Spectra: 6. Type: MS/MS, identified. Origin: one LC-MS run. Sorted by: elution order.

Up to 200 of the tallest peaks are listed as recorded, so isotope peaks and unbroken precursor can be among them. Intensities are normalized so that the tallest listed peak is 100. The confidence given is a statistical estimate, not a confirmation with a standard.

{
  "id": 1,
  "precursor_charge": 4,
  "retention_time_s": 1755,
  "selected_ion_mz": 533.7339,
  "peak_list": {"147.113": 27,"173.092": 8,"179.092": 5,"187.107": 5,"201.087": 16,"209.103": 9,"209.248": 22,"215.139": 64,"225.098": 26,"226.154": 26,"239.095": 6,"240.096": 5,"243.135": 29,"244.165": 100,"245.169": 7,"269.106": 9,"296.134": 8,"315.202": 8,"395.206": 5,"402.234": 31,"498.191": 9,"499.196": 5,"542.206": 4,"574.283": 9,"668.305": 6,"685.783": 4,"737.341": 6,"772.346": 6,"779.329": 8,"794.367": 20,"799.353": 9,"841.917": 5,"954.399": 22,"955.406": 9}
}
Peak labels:
147.113: y1
173.092: int. EA-CO
187.107: int. VS
201.087: int. EA
209.103: int. HA
215.139: a2
225.098: int. SH
226.154: y2-H2O
243.135: b2
244.165: y2
245.169: y2+i
269.106: int. MH
296.134: int. SHA
315.202: y3
395.206: int. AVSH
402.234: y4
574.283: y6
737.341: y7
794.367: y8
954.399: y9
955.406: y9+i
Peptide candidates: {"LEAVSHASDMHC[+57.0215]GYGDSAPK": 0.90}

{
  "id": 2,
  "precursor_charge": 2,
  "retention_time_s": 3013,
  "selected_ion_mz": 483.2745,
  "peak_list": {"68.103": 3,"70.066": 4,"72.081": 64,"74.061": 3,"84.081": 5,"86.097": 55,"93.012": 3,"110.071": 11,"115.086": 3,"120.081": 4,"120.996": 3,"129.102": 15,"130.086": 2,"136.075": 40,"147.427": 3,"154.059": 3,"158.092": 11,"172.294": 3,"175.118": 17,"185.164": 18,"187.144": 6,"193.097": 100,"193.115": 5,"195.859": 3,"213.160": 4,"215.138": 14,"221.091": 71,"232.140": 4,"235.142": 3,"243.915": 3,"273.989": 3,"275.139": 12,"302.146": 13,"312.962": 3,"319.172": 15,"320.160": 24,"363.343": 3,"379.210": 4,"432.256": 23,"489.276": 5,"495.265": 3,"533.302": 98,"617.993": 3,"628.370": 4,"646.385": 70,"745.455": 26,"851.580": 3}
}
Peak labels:
72.081: imm. V
74.061: imm. T
86.097: imm. L/I
136.075: imm. Y
158.092: y1-NH3
175.118: y1
185.164: int. VI-CO
187.144: int. IT-CO
193.097: a2
213.160: int. VI
215.138: int. IT
221.091: b2
232.140: y2
302.146: b3-H2O
319.172: y3
320.160: b3
432.256: y4
533.302: y5
628.370: y6-H2O
646.385: y6
745.455: y7
Peptide candidates: {"GYVITISGR": 0.99}

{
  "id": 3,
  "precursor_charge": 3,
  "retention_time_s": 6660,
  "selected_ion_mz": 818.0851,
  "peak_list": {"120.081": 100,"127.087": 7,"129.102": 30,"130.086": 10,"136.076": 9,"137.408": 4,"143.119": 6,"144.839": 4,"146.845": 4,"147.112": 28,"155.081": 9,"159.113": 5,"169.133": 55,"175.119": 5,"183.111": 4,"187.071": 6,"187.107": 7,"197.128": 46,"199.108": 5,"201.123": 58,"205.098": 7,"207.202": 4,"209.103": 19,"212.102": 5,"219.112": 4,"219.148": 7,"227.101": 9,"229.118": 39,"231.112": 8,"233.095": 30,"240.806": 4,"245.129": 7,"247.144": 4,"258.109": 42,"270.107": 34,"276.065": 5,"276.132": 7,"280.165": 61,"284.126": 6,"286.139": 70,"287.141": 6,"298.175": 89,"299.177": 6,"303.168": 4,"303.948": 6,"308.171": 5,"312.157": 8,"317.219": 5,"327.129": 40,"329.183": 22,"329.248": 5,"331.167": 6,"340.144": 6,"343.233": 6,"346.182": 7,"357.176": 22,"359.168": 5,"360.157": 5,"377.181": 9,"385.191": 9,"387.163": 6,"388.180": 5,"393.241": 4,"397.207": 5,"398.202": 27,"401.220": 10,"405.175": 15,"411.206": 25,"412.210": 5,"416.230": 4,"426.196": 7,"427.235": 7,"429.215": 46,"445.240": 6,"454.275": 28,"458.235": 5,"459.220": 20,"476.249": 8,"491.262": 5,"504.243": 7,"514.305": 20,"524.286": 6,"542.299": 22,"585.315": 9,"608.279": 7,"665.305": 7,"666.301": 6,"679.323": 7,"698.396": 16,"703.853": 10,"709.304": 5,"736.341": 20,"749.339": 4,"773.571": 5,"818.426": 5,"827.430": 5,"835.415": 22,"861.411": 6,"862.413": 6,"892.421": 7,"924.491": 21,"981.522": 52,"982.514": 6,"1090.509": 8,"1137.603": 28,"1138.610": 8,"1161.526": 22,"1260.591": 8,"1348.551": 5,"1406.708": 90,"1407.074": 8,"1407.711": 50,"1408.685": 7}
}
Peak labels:
120.081: imm. F
129.102: y1-H2O
130.086: y1-NH3
147.112: y1
159.113: y3^2
201.123: a2
229.118: b2
258.109: int. EGA
270.107: int. PGD
276.132: int. GAF
280.165: int. PVT-H2O
284.126: int. GPE
286.139: b3
287.141: b3+i
298.175: int. PVT
299.177: int. PVT+i
308.171: int. HAV
317.219: y3
327.129: int. PGDG
329.183: a4
340.144: int. MHA
357.176: b4
397.207: int. GPEL
405.175: int. EGAF
426.196: int. PGDGV
429.215: int. PVTM
445.240: int. FPVT
454.275: y4
476.249: a5
491.262: y9^2
504.243: b5
542.299: int. PVTML
585.315: y5
679.323: int. PELMHA
698.396: y6
703.853: y14^2
827.430: y7
924.491: y8
981.522: y9
1137.603: y11
1138.610: y11+i
1406.708: y14
1407.711: y14+i
Peptide candidates: {"VEGAFPVTMLPGDGVGPELMHAVK with an M+1 precursor": 0.90}

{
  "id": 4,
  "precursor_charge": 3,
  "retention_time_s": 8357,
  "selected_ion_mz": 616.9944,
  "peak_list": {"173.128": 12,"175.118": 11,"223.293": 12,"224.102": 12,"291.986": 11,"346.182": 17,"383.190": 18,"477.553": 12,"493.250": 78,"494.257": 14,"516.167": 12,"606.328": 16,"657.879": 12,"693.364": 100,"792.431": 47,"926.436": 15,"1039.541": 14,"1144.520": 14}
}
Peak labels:
175.118: y1
346.182: y3
383.190: b4-H2O
493.250: y4
494.257: y4+i
606.328: y5
693.364: y6
792.431: y7
926.436: b9-H2O
Peptide candidates: {"ETGLLLDDSLVSLFGNR": 0.90}

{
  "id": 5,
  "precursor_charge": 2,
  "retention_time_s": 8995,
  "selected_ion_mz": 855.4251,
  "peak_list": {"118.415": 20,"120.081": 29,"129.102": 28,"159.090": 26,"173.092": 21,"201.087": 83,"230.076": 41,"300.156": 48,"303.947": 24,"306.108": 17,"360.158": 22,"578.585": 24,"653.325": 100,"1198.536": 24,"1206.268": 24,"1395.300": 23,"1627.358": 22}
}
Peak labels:
120.081: imm. F
129.102: y1-H2O
159.090: imm. W
173.092: a2
201.087: b2
300.156: b3
360.158: int. PDF
653.325: y5
1198.536: y9
Peptide candidates: {"EAVVLPMWMPDFFK": 0.90}

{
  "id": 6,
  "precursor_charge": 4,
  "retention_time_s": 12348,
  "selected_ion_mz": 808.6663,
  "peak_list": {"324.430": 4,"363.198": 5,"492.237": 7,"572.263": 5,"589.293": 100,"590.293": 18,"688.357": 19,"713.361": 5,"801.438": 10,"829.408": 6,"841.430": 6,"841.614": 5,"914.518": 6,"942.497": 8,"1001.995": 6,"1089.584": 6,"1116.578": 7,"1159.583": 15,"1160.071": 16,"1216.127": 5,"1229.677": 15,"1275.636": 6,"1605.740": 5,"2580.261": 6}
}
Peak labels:
363.198: y3
492.237: y4
572.263: y5-NH3
589.293: y5
590.293: y5+i
688.357: y6
801.438: y7
829.408: b7
914.518: y8
942.497: b8
1001.995: b18^2
1089.584: b9
1116.578: y10
1159.583: b21^2
1216.127: b22^2
1229.677: y11
1275.636: b11
1605.740: b15
Peptide candidates: {"IPDRPYSLFEGMAGAIHFLSDILVPETSR": 0.90}

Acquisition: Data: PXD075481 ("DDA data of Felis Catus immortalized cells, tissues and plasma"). The sample is from Felis catus. Sample details: material: brain tissue; health: healthy. The digestion used trypsin. Fragment spectra were generated by HCD and measured on Q Exactive HF.